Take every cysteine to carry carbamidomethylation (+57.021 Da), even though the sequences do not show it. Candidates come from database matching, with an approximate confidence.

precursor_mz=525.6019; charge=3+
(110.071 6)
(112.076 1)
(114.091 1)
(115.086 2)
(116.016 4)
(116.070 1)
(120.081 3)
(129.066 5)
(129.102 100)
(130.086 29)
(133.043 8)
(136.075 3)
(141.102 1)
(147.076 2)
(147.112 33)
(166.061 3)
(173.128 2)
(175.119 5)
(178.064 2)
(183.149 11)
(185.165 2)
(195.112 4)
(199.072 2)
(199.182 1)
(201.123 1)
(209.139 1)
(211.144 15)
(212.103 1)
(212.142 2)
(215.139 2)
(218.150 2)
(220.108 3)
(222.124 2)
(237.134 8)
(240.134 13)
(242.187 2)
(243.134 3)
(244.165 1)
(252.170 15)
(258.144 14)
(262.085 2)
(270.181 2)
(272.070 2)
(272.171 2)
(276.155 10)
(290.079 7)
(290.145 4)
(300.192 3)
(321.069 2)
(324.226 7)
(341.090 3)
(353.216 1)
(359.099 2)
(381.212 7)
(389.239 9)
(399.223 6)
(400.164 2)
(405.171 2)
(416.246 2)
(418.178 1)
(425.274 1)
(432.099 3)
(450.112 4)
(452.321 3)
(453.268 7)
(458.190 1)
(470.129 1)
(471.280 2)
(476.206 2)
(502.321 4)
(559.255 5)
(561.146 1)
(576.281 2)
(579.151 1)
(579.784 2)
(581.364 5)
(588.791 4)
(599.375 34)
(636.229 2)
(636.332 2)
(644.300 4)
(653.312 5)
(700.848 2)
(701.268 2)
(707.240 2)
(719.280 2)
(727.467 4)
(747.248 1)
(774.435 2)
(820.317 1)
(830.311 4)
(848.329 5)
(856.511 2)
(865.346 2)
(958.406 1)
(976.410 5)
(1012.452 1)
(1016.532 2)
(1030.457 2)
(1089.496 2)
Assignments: 147.112 is y(1)+ +K, 276.155 is y(2)+ +E, 389.239 is y(3)+ +L, 502.321 is y(4)+ +L, 599.375 is y(5)+ +P, 300.192 is y(5)++, 727.467 is y(6)+ +K, 856.511 is y(7)+ +E, 1016.532 is y(8)+ +C, 588.791 is y(9)++ +C, 653.312 is y(10)++ +E, 270.181 is b(2)+ +[Formyl]-LK, 399.223 is b(3)+ +E, 559.255 is b(4)+ +C, 719.280 is b(5)+ +C, 848.329 is b(6)+ +E, 976.410 is b(7)+ +K, 129.102 is y(1)-H2O+, 130.086 is y(1)-NH3+, 258.144 is y(2)-H2O+, 581.364 is y(5)-H2O+, 579.784 is y(9)-H2O++, 644.300 is y(10)-H2O++, 252.170 is b(2)-H2O+, 381.212 is b(3)-H2O+, 701.268 is b(5)-H2O+, 830.311 is b(6)-H2O+, 958.406 is b(7)-H2O+, 114.091 is a(1)+, 242.187 is a(2)+, 183.149 is internal PL-CO, 211.144 is internal PL, 215.139 is internal LE-CO, 243.134 is internal LE, 262.085 is internal EC-CO, 272.070 is internal EC-H2O, 290.079 is internal EC, 321.069 is internal CC, 324.226 is internal PLL, 432.099 is internal ECC-H2O, 450.112 is internal ECC, 452.321 is internal KPLL, 453.268 is internal PLLE, 579.151 is internal ECCE, 133.043 is immonium C(cam)
Peptide call: [Formyl]-LKECCEKPLLEK - fairly high, 90%
Elemental formula: C67H115N17O22S2
Theoretical neutral mass: 1573.7844 Da
Precursor mass error: -0.3 ppm
Intensity explained: 75%
Bonds covered: 10 of 11
Source protein: Albumin (ALB, P02768)
Neutral mass: 1573.784 Da

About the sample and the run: The sample was prepared from Homo sapiens. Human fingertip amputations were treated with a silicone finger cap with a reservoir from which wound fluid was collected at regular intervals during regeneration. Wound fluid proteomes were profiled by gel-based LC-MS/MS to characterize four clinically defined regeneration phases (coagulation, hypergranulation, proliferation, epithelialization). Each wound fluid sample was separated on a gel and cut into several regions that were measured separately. Sample details: material: wound fluid; clinical group: fingertip amputation wound; treatment: silicone finger cap. Digested with trypsin. Acquisition was done on Q Exactive HF.